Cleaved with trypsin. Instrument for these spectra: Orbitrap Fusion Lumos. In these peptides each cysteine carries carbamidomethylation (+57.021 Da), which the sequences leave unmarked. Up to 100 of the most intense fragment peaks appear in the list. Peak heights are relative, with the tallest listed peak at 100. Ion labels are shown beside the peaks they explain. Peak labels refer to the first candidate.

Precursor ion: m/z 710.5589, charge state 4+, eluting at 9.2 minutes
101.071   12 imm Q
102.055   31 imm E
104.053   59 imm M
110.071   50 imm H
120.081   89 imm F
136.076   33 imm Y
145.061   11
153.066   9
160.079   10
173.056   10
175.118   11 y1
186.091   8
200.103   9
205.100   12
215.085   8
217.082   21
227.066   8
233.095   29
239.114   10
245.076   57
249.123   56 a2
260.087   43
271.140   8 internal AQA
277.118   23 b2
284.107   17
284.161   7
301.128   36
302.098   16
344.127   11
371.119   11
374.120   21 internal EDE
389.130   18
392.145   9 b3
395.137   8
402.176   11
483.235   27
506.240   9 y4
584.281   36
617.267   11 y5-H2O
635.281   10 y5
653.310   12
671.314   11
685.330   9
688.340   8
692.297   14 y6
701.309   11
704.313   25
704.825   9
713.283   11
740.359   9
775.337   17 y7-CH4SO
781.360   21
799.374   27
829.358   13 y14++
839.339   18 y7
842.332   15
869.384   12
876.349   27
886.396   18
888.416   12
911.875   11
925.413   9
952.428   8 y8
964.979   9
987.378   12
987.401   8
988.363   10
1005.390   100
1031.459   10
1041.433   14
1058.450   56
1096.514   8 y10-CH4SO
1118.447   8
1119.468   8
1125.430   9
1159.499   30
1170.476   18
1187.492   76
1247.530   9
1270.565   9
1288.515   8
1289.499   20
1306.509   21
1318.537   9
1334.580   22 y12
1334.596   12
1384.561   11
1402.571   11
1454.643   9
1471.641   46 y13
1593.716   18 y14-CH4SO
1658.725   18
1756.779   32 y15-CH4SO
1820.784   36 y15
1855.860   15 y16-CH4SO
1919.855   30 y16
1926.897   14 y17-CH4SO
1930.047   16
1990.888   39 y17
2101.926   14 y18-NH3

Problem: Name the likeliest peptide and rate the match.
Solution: FEDEEAQAVYWHSSAHIM(ox)GEAMER 0.99

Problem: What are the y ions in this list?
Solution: y1, y4, y5, y6, y7, y8, y12, y13, y14, y15, y16 and y17.